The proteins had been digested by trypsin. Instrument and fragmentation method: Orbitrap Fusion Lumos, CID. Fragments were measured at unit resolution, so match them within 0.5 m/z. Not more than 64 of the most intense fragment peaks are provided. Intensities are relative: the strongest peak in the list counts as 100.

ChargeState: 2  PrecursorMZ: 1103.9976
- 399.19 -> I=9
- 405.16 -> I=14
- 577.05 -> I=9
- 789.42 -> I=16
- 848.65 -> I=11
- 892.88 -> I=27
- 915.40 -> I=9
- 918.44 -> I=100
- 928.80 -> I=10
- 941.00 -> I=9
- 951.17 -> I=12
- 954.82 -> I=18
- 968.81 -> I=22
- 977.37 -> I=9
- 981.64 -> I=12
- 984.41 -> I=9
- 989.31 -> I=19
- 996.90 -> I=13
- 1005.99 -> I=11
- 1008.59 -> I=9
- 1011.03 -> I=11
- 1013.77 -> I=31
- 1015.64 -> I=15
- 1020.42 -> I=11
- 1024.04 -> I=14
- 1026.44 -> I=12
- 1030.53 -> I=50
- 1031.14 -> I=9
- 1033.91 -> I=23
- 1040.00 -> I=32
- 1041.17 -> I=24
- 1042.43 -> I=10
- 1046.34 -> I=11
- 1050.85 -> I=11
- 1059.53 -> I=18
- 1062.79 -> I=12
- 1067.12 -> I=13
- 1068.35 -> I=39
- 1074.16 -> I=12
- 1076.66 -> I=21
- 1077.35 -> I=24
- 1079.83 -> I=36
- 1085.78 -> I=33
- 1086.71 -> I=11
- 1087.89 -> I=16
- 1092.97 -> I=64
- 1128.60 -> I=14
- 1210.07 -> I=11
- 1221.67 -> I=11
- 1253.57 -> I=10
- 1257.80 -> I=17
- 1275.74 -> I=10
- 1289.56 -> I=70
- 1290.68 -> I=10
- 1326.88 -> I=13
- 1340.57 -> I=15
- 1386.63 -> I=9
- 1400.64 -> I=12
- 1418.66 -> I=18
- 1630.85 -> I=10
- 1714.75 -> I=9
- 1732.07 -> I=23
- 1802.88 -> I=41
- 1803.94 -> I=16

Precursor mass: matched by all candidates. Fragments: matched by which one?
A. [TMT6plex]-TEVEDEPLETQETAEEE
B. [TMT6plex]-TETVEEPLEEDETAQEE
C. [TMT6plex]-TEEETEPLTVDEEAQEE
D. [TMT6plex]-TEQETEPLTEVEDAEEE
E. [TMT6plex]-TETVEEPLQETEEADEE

Option: B; peptide: [TMT6plex]-TETVEEPLEEDETAQEE. How many b and y ions does each candidate match? 1 for A, 14 for B, 3 for C, 1 for D and 8 for E.

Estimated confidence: 99%
Peak assignments: 918.44: b6 | 1289.56: y11 | 1802.88: b14 | 1079.83: y9 | 1418.66: y12 | 1257.80: b9 | 1803.94: b14 isotope | 789.42: b5 | 1015.64: b7 | 405.16: y3 | 1128.60: b8 | 1400.64: y12-H2O | 1290.68: y11 isotope | 1630.85: b12 | 1386.63: b10